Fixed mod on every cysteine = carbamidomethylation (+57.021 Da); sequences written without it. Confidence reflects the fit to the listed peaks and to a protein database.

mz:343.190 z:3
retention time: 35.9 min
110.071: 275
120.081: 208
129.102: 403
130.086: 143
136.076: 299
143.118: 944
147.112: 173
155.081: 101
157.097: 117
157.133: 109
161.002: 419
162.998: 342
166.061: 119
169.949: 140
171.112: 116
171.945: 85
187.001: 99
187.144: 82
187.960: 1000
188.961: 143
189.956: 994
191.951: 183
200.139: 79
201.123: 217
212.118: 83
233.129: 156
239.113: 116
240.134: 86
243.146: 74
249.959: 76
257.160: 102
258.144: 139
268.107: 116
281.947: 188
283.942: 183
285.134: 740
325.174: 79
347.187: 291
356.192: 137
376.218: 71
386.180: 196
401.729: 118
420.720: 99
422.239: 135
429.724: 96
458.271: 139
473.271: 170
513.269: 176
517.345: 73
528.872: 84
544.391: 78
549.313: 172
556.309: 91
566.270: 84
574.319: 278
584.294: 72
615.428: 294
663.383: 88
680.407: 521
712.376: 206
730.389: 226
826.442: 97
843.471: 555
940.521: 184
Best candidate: SPYYRTKL, probability 99%
PTMs: none | Bond coverage: 4 of 7 | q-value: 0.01 | Organism: Homo sapiens | Precursor neutral mass: 1026.548 Da | Residues the ladder does not order: R5-L8
Marked peaks: [(136.076, "imm. Y"), (157.097, "a2"), (422.239, "y6 2+"), (517.345, "y4"), (663.383, "y5-NH3"), (680.407, "y5"), (826.442, "y6-NH3"), (843.471, "y6"), (940.521, "y7")]

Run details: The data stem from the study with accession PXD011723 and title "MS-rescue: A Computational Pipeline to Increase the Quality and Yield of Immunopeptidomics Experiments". Sample species: Homo sapiens. Detergent lysis, W6/32 anti-HLA class I immunoprecipitation, acid elution, reversed-phase prefractionation pooled into two fractions (odd/even), nano-UPLC-MS/MS on Orbitrap Fusion Lumos, unspecific cleavage, label-free. The peptides were measured without protease digestion. The instrument used was Orbitrap Fusion Lumos.